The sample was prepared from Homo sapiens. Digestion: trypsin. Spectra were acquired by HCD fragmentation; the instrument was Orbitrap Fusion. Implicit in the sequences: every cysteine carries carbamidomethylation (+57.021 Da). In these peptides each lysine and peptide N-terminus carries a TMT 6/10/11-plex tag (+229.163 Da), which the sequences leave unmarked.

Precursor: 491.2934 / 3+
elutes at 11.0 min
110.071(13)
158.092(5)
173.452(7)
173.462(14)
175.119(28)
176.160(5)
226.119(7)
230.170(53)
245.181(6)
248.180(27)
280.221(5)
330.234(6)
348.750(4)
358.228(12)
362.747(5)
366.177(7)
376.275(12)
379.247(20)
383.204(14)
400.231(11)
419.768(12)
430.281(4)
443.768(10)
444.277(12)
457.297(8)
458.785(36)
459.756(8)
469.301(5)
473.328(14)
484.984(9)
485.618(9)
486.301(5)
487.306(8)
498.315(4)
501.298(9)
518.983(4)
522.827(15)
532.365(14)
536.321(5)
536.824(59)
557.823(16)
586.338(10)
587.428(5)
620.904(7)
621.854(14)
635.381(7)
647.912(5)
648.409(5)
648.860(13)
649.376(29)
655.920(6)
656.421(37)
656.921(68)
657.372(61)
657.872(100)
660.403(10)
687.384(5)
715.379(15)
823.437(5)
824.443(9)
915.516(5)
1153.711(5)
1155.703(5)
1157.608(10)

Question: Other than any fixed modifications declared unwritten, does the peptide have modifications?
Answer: No modifications to list.

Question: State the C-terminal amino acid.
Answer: R, arginine.

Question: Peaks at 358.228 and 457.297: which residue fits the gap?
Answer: The observed gap, 99.069, agrees with the residue mass of valine (V), 99.068.

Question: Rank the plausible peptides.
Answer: QVEEKPQR
Certainty: almost certain

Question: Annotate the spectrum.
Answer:
mz,ion
536.824,b5^2+
230.170,whole tag
649.376,b7^2+
175.119,y1
379.247,y4^2+
557.823,y7^2+
715.379,b4
383.204,y3-NH3
358.228,b1
400.231,y3
586.338,b3
443.768,y5^2+
485.618,precursor-NH3^3+
457.297,b2
330.234,a1
687.384,a4
158.092,y1-NH3

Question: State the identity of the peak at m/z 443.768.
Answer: The signal at m/z 443.768 is annotated y5^2+: the last 5 residues (EKPQR), charge 2+.